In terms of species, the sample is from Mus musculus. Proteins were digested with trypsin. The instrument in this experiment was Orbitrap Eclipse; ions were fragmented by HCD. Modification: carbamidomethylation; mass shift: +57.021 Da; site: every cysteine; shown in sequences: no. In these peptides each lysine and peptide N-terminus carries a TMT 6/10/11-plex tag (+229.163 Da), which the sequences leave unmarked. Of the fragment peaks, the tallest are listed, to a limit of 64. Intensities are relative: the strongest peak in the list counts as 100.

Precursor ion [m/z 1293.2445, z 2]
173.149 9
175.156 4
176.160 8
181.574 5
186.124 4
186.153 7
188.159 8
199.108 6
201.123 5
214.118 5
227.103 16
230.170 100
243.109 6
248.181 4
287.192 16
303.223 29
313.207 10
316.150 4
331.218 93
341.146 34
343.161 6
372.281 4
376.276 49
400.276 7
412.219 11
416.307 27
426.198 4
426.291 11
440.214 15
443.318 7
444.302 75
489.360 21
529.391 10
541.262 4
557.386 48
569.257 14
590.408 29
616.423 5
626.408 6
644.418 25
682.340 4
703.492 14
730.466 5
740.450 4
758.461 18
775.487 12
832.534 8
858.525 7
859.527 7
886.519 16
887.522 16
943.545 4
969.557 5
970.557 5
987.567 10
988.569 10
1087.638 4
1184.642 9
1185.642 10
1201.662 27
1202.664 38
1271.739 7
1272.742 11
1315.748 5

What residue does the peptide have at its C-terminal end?
Lysine, symbol K.

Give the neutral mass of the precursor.
2584.474 Da. Working: subtract the proton mass 1.00728 from the m/z, then multiply by 2.

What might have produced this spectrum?
1) TILSNQTVDIPENVEITLK - 0.99

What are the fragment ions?
| m/z | ion |
|---|---|
| 186.124 | int NV-CO |
| 199.108 | int PE-CO |
| 201.123 | int LS |
| 214.118 | int NV |
| 227.103 | int PE |
| 230.170 | cleaved tag |
| 243.109 | int NQ |
| 303.223 | a1 |
| 316.150 | int TVD |
| 331.218 | b1 |
| 341.146 | int PEN |
| 343.161 | int ENV |
| 376.276 | y1 |
| 416.307 | a2 |
| 426.291 | b2-H2O |
| 440.214 | int PENV |
| 444.302 | b2 |
| 489.360 | y2 |
| 529.391 | a3 |
| 557.386 | b3 |
| 569.257 | int PENVE |
| 590.408 | y3 |
| 616.423 | a4 |
| 626.408 | b4-H2O |
| 644.418 | b4 |
| 682.340 | int PENVEI |
| 703.492 | y4 |
| 730.466 | a5 |
| 740.450 | b5-H2O |
| 758.461 | b5 |
| 832.534 | y5 |
| 858.525 | a6 |
| 859.527 | a6 isotope |
| 886.519 | b6 |
| 887.522 | b6 isotope |
| 969.557 | b7-H2O |
| 970.557 | b7-H2O isotope |
| 987.567 | b7 |
| 988.569 | b7 isotope |
| 1184.642 | b9-NH3 |
| 1185.642 | b9-NH3 isotope |
| 1201.662 | b9 |
| 1202.664 | b9 isotope |
| 1271.739 | y9 |

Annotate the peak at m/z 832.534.
Peak at m/z 832.534, assigned y5: the last 5 residues (EITLK), charge 1+.

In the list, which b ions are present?
b1, b2, b3, b4, b5, b6, b7 and b9.